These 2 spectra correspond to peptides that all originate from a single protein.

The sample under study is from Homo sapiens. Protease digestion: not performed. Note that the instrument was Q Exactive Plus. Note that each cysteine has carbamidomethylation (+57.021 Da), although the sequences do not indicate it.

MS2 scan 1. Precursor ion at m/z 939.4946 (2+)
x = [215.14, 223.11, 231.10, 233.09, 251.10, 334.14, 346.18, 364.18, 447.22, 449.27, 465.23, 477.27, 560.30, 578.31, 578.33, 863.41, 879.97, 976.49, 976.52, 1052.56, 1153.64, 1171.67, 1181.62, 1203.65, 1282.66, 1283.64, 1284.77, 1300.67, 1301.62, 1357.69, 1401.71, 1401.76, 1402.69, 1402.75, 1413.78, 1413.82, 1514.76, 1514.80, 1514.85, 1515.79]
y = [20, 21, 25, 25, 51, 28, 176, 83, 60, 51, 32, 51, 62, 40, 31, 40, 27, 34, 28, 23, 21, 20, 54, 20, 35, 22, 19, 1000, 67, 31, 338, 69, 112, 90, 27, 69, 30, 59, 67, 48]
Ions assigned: y7 = 863.41, y8 = 976.49, y10 = 1203.65, y11 = 1300.67, y12 = 1401.71, y13 = 1514.80, b2 = 251.10, b3 = 364.18, b4 = 477.27, b5 = 578.33, b10 = 1171.67, b11 = 1284.77, b12 = 1413.82, b15^2+ = 879.97, y2-H2O = 231.10, y11-H2O = 1282.66, y11-NH3 = 1283.64, b2-H2O = 233.09, b3-H2O = 346.18, b5-H2O = 560.30, b10-H2O = 1153.64, a2 = 223.11, a4 = 449.27, int IT = 215.14, y12 isotope = 1402.69, y13 isotope = 1515.79
Hits:
1. YSIITPNILRLESEET	confident, 99%

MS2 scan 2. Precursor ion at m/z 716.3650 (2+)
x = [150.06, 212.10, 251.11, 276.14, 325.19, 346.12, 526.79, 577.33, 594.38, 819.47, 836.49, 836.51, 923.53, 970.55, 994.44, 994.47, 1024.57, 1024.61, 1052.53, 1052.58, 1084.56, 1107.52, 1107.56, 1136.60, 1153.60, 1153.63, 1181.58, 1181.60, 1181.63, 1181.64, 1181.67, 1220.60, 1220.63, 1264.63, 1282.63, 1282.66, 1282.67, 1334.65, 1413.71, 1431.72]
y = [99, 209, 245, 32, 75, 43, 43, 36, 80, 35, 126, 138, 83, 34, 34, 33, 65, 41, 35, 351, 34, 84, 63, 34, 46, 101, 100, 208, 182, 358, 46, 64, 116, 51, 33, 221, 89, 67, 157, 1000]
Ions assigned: y1 = 150.06, y2 = 251.11, y8 = 994.44, y9 = 1107.52, y10 = 1220.63, y11 = 1334.65, b2 = 212.10, b3 = 325.19, b5 = 594.38, b7 = 836.51, b8 = 923.53, b9 = 1052.58, b9^2+ = 526.79, b10 = 1181.63, b11 = 1282.66, b5-NH3 = 577.33, b7-NH3 = 819.47, b11-H2O = 1264.63, a9 = 1024.57, a10 = 1153.63, precursor = 1431.72, int ESE = 346.12
Hits:
1. PNILRLESEETM	confident, 99%

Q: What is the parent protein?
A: Complement C3 (C3, P01024).